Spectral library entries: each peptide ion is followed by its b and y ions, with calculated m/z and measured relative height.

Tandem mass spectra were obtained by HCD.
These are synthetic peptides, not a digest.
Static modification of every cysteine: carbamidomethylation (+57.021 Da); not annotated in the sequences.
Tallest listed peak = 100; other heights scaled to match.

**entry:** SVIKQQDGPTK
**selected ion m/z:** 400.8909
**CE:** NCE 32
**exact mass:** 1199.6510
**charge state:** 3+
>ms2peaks
(147.113, 30) y1
(173.110, 2) y3(2+)
(187.108, 50) b2
(248.160, 11) y2
(300.192, 1) b3
(323.164, 1) y6(2+)
(345.213, 19) y3
(387.193, 1) y7(2+)
(400.219, 19) b7(2+)
(402.235, 100) y4
(451.241, 96) y8(2+)
(507.783, 38) y9(2+)
(517.262, 32) y5
(556.345, 2) b5
(645.320, 26) y6
(773.379, 73) y7
(901.474, 22) y8

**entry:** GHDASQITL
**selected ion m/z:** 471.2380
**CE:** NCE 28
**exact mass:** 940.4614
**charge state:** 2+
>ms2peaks
(132.102, 30) y1
(195.088, 14) b2
(233.150, 93) y2
(298.625, 8) b6(2+)
(310.115, 8) b3
(346.234, 2) y3
(355.167, 4) b7(2+)
(381.152, 13) b4
(405.691, 38) b8(2+)
(468.184, 12) b5
(596.242, 100) b6
(709.326, 80) b7
(810.374, 14) b8

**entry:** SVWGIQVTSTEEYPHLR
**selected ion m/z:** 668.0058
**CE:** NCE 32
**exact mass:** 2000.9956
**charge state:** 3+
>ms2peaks
(175.119, 15) y1
(187.108, 26) b2
(213.135, 1) y3(2+)
(261.661, 13) y4(2+)
(288.203, 9) y2
(343.193, 6) y5(2+)
(373.187, 7) b3
(407.714, 1) y6(2+)
(425.262, 10) y3
(430.208, 28) b4
(472.235, 4) y7(2+)
(522.315, 100) y4
(522.759, 7) y8(2+)
(543.293, 4) b5
(566.275, 9) y9(2+)
(616.799, 20) y10(2+)
(666.333, 11) y11(2+)
(671.351, 1) b6
(685.378, 43) y5
(730.362, 14) y12(2+)
(770.420, 1) b7
(786.904, 4) y13(2+)
(814.421, 33) y6
(815.415, 23) y14(2+)
(908.455, 14) y15(2+)
(943.463, 24) y7
(1044.511, 25) y8
(1131.543, 35) y9
(1232.591, 53) y10
(1331.659, 19) y11
(1459.718, 4) y12

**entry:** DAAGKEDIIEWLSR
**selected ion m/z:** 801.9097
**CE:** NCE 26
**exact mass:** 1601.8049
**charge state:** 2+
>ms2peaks
(175.119, 9) y1
(187.071, 19) b2
(258.108, 15) b3
(262.151, 17) y2
(315.130, 17) b4
(375.235, 15) y3
(443.225, 14) b5
(457.235, 1) b9(2+)
(561.314, 41) y4
(572.267, 27) b6
(644.848, 31) y10(2+)
(673.359, 75) y11(2+)
(687.294, 26) b7
(690.357, 41) y5
(708.878, 74) y12(2+)
(744.396, 85) y13(2+)
(800.378, 23) b8
(803.441, 53) y6
(913.463, 14) b9
(916.525, 34) y7
(1031.552, 52) y8
(1042.505, 15) b10
(1160.595, 100) y9
(1228.584, 5) b11
(1288.690, 9) y10
(1341.668, 5) b12
(1345.711, 15) y11

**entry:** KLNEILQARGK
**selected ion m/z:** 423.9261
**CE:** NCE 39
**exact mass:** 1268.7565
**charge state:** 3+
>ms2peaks
(147.113, 3) y1
(204.134, 9) y2
(216.140, 2) y4(2+)
(242.186, 5) b2
(280.169, 1) y5(2+)
(336.711, 3) y6(2+)
(356.224, 8) b6(2+)
(356.229, 8) b3
(360.235, 7) y3
(485.272, 30) b4
(559.331, 100) y5
(598.356, 13) b5
(672.415, 76) y6
(711.440, 2) b6
(785.499, 16) y7
(914.542, 7) y8
(1028.585, 3) y9